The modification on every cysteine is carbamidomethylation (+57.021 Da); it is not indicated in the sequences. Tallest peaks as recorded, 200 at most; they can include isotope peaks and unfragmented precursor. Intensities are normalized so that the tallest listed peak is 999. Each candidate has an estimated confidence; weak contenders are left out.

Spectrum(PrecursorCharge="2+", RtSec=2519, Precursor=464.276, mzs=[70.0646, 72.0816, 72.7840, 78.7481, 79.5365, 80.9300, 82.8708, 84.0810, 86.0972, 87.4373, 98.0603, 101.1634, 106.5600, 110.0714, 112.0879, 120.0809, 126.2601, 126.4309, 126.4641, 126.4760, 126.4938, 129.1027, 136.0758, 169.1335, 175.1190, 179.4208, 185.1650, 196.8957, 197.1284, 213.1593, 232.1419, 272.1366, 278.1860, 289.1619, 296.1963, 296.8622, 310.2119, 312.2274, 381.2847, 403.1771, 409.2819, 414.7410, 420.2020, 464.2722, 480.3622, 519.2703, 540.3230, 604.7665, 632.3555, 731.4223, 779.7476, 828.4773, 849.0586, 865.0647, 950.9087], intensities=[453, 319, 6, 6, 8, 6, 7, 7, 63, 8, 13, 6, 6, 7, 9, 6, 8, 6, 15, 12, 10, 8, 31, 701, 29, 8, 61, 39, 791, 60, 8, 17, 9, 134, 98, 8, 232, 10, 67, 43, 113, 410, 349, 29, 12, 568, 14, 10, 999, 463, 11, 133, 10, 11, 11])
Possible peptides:
* VPVLVMGGR 0.99
Explained intensity: 95%
Protein match: AB hydrolase-1 domain-containing protein (SMACR_09322, A0A8S8ZMF7)
Protein positions: 403-411
Protein's organism: Sordaria macrospora
Order not fixed by the main ion series: none
Fragment matches: 70.0646 (imm P) | 72.0816 (imm V) | 86.0972 (imm L/I) | 112.0879 (imm R-NH3) | 169.1335 (a2) | 175.1190 (y1) | 185.1650 (internal VL-CO) | 197.1284 (b2) | 213.1593 (internal VL) | 232.1419 (y2) | 272.1366 (y3-NH3) | 278.1860 (b3-H2O) | 289.1619 (y3) | 296.1963 (b3) | 310.2119 (internal PVL) | 312.2274 (internal VLV) | 381.2847 (a4) | 403.1771 (y4-NH3) | 409.2819 (b4) | 414.7410 (y8++) | 420.2020 (y4) | 464.2722 (p++) | 519.2703 (y5) | 540.3230 (internal PVLVM) | 632.3555 (y6) | 731.4223 (y7) | 828.4773 (y8)

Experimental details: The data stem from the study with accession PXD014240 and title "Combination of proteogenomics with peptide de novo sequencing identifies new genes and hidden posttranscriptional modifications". The sample originates from Sordaria macrospora. The sample: strain: R19027 (wild type); genotype: wild type; genome: PRJNA391581; material: mycelium; time: 7 days; medium: BMM liquid medium; method: trypsin digestion, pH 8. Protease: trypsin.